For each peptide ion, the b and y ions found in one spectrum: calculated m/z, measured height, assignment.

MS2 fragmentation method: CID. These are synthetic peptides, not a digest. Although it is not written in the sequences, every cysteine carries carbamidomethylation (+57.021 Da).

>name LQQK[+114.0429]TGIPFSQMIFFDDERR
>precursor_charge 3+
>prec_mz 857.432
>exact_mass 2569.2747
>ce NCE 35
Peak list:
242.150 / 10 <b2>, 288.148 / 30 <y4++>, 331.220 / 30 <y2>, 370.208 / 40 <b3>, 419.196 / 20 <y6++>
442.253 / 10 <b7++>, 460.263 / 50 <y3>, 492.730 / 60 <y7++>, 549.272 / 30 <y8++>, 575.290 / 50 <y4>
612.346 / 80 <b4>, 614.793 / 30 <y9++>, 671.859 / 20 <b11++>, 678.822 / 40 <y10++>, 690.317 / 20 <y5>
713.394 / 100 <b5>, 722.338 / 40 <y11++>, 737.380 / 10 <b12++>, 770.416 / 30 <b6>, 793.922 / 50 <b13++>
795.872 / 30 <y12++>, 837.385 / 30 <y6>, 844.398 / 910 <y13++>, 867.456 / 10 <b14++>, 883.500 / 90 <b7>
900.941 / 110 <y14++>, 929.451 / 860 <y15++>, 940.990 / 20 <b15++>, 980.552 / 1000 <b8>, 984.453 / 20 <y7>
998.503 / 30 <b16++>, 1056.017 / 20 <b17++>, 1097.537 / 20 <y8>, 1101.044 / 530 <y17++>, 1120.538 / 30 <b18++>
1127.621 / 20 <b9>, 1165.073 / 170 <y18++>, 1198.589 / 20 <b19++>, 1214.653 / 10 <b10>, 1228.578 / 20 <y9>

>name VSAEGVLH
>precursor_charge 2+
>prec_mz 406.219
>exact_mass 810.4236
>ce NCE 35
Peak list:
156.077 / 40 <y1>, 187.108 / 400 <b2>, 258.145 / 20 <b3>, 269.161 / 50 <y2>, 313.169 / 120 <y6++>
356.685 / 60 <y7++>, 368.229 / 40 <y3>, 387.187 / 150 <b4>, 425.251 / 330 <y4>, 444.209 / 20 <b5>
543.277 / 20 <b6>, 554.293 / 230 <y5>, 625.330 / 1000 <y6>, 656.361 / 20 <b7>, 712.362 / 320 <y7>

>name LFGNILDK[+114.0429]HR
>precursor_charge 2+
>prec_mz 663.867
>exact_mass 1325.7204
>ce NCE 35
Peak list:
261.160 / 90 <b2>, 312.178 / 150 <y2>, 318.181 / 40 <b3>, 391.717 / 30 <y5++>, 432.224 / 110 <b4>
448.259 / 70 <y6++>, 505.281 / 140 <y7++>, 508.282 / 10 <b8++>, 533.791 / 870 <y8++>, 545.308 / 210 <b5>
554.316 / 600 <y3>, 607.325 / 1000 <y9++>, 669.343 / 180 <y4>, 773.419 / 140 <b7>, 782.427 / 900 <y5>
895.511 / 210 <y6>, 1009.554 / 30 <y7>, 1015.557 / 40 <b8>, 1066.575 / 260 <y8>, 1152.616 / 150 <b9>

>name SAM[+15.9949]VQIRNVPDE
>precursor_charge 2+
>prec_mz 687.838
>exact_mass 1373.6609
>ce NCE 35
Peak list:
263.087 / 30 <y2>, 360.140 / 620 <y3>, 405.180 / 10 <b4>, 459.209 / 20 <y4>, 508.271 / 40 <b9++>
533.239 / 30 <b5>, 556.798 / 80 <b10++>, 573.251 / 20 <y5>, 608.803 / 40 <y10++>, 614.311 / 60 <b11++>
644.322 / 20 <y11++>, 646.323 / 60 <b6>, 729.353 / 90 <y6>, 802.424 / 20 <b7>, 842.437 / 30 <y7>
916.467 / 20 <b8>, 970.495 / 30 <y8>, 1015.535 / 1000 <b9>, 1069.564 / 20 <y9>

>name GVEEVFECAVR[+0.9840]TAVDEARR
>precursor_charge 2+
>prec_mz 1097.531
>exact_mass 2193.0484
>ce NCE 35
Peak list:
402.257 / 80 <y3>, 415.182 / 30 <b4>, 514.251 / 100 <b5>, 531.300 / 890 <y4>, 537.786 / 10 <y9++>
639.295 / 10 <b11++>, 646.327 / 290 <y5>, 661.319 / 40 <b6>, 702.854 / 70 <y12++>, 725.338 / 30 <b13++>
745.395 / 160 <y6>, 767.376 / 10 <y13++>, 774.872 / 10 <b14++>, 790.362 / 110 <b7>, 816.432 / 300 <y7>
832.385 / 50 <b15++>, 840.910 / 30 <y14++>, 890.444 / 70 <y15++>, 917.480 / 1000 <y8>, 932.425 / 50 <b17++>
950.392 / 100 <b8>, 954.965 / 100 <y16++>, 1010.476 / 50 <b18++>, 1019.487 / 30 <y17++>, 1021.430 / 300 <b9>
1069.021 / 90 <y18++>, 1074.565 / 180 <y9>, 1120.498 / 560 <b10>, 1173.633 / 60 <y10>, 1244.671 / 70 <y11>
1277.583 / 70 <b11>, 1378.631 / 100 <b12>, 1404.701 / 100 <y12>, 1449.668 / 80 <b13>, 1533.744 / 50 <y13>
1548.736 / 150 <b14>, 1663.763 / 200 <b15>, 1680.812 / 40 <y14>, 1792.806 / 50 <b16>, 1863.843 / 30 <b17>

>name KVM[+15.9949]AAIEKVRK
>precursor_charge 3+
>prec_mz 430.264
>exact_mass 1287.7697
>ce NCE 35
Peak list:
147.113 / 24 <y1>, 201.645 / 24 <y3++>, 228.171 / 24 <b2>, 259.144 / 24 <b5++>, 265.692 / 153 <y4++>
303.214 / 47 <y2>, 330.214 / 71 <y5++>, 375.206 / 24 <b3>, 380.207 / 24 <b7++>, 386.756 / 71 <y6++>
402.282 / 259 <y3>, 422.274 / 35 <y7++>, 444.255 / 12 <b8++>, 446.243 / 35 <b4>, 457.793 / 71 <y8++>
493.789 / 24 <b9++>, 517.280 / 153 <b5>, 530.377 / 271 <y4>, 531.310 / 494 <y9++>, 571.839 / 365 <b10++>
580.845 / 1000 <y10++>, 630.364 / 94 <b6>, 659.420 / 118 <y5>, 759.407 / 59 <b7>, 772.504 / 24 <y6>
914.578 / 12 <y8>

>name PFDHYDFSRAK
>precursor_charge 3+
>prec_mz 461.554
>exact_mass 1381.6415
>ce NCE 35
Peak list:
147.113 / 50 <y1>, 218.150 / 40 <y2>, 245.128 / 90 <b2>, 249.111 / 60 <b4++>, 304.679 / 320 <y5++>
330.642 / 80 <b5++>, 360.155 / 100 <b3>, 362.193 / 60 <y6++>, 374.251 / 60 <y3>, 388.156 / 660 <b6++>
443.725 / 540 <y7++>, 497.214 / 320 <b4>, 505.206 / 10 <b8++>, 512.254 / 340 <y8++>, 569.767 / 610 <y9++>
583.257 / 50 <b9++>, 608.352 / 330 <y5>, 618.775 / 160 <b10++>, 643.302 / 1000 <y10++>, 660.278 / 40 <b5>
723.378 / 200 <y6>, 775.305 / 210 <b6>, 886.442 / 50 <y7>

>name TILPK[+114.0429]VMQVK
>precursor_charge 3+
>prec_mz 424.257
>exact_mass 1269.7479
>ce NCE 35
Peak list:
147.113 / 10 <y1>, 187.624 / 320 <y3++>, 215.139 / 220 <b2>, 246.181 / 10 <y2>, 302.678 / 10 <y5++>
328.223 / 90 <b3>, 334.211 / 40 <b5++>, 374.240 / 30 <y3>, 383.745 / 30 <b6++>, 472.273 / 470 <y7++>
505.280 / 140 <y4>, 513.294 / 10 <b8++>, 528.815 / 1000 <y8++>, 585.357 / 20 <y9++>, 604.349 / 70 <y5>

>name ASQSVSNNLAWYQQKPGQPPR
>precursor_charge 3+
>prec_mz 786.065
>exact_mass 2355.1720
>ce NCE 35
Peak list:
369.224 / 20 <y3>, 374.167 / 10 <b4>, 473.235 / 40 <b5>, 518.288 / 20 <y9++>, 599.820 / 40 <y10++>
651.357 / 40 <y6>, 692.860 / 70 <y11++>, 728.378 / 70 <y12++>, 841.942 / 50 <y14++>, 898.963 / 120 <y15++>
901.437 / 10 <b9>, 942.479 / 1000 <y16++>, 992.013 / 170 <y17++>, 1035.569 / 300 <y9>, 1091.537 / 10 <b20++>
1099.559 / 20 <y19++>